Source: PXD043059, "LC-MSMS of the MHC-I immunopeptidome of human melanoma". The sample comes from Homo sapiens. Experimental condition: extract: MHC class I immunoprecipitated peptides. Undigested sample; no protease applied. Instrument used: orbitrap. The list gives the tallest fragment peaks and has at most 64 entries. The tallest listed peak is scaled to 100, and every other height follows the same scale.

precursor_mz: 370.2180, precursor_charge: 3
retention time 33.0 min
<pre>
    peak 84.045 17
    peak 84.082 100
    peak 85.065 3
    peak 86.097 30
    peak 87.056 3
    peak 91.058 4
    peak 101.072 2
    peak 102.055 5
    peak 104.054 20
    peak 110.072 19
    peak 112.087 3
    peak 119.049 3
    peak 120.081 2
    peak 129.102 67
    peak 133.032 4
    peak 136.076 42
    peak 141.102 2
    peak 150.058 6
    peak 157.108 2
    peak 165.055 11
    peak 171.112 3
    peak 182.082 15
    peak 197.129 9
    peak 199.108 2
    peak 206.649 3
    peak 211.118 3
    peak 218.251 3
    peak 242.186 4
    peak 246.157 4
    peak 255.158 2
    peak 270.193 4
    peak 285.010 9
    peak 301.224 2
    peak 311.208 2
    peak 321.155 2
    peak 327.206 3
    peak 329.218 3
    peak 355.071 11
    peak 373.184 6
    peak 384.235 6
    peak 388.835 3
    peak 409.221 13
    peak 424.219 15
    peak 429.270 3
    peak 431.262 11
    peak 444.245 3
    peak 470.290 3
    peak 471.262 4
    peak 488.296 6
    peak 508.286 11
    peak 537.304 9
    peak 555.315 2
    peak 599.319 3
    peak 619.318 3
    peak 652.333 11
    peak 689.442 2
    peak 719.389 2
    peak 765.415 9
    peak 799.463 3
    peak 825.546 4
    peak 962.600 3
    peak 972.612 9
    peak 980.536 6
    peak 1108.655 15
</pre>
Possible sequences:
  KSKIDIKGGY [0.99]
Chemical formula: C50H85N13O15
Precursor error: +3.0 ppm
Matched intensity: 43%
Species: Homo sapiens
Observed mass: 1107.632 Da
Annotation:
y1 +Y	182.082
y4 +KGG	424.219
y5 +I	537.304
y6 +D	652.333
y7 +I	765.415
y9 +SK	980.536
b2-NH3	199.108
b3-NH3	327.206
b5-NH3	555.315
SKI-H2O internal	311.208
SKI internal	329.218
SKID internal	444.245
K-NH3 immonium	84.082
L/I immonium	86.097
Y immonium	136.076